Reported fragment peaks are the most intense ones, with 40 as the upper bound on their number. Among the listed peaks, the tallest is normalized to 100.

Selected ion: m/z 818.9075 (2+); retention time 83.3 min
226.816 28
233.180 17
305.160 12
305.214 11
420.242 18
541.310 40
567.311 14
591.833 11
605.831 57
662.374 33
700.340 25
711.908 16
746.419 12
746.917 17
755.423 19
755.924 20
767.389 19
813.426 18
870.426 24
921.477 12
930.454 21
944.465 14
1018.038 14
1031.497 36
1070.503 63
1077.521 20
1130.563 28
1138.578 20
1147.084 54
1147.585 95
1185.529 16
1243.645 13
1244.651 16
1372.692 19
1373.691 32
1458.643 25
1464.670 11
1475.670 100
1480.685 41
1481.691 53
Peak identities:
ion	m/z
y7	870.43
y9	1070.50
y10	1185.53
b2	567.31
b4	767.39
b5	930.45
b6	1077.52
whole tag	305.21
Peptide: [TMTpro]-FDAEYFWAGAR (very high, 99%)
PTMs: a TMTpro tag on the N-terminus
Molecular formula: C72[13C]7H106N16[15N]2O20
Calculated mass: 1635.8006 Da
Precursor error: -0.1 ppm
Matched intensity: 17%
Bonds covered: 5 of 10
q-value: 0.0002
Protein match: Putative secreted protein (Bd2851, Q6MJC9)
Protein positions: 110-120
Organism: Bdellovibrio bacteriovorus
Residues the ladder does not order: A3-E4, W7-R11
Probably mixed in: [TMTpro]-DK[TMTpro]NDEIVSMLGASYFR [z=3] - y6 700.34, y7 813.43, y8 944.47, y9 1031.50, y10 1130.56, y11 1243.65, y12 1372.69

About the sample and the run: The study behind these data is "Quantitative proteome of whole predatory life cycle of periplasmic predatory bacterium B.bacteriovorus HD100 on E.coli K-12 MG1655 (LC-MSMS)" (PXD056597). Sampled organism(s): Bdellovibrio bacteriovorus HD100. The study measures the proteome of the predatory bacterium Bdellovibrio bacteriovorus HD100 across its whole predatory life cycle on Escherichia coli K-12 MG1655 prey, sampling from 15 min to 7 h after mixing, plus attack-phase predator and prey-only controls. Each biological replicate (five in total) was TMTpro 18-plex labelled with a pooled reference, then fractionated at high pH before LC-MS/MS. Sample conditions: strain: HD100 and K-12 MG1655; material: cell pellet; genotype: wild type; medium: Ca/HEPES buffer. Digest: trypsin. Note that the instrument was Orbitrap Fusion Lumos.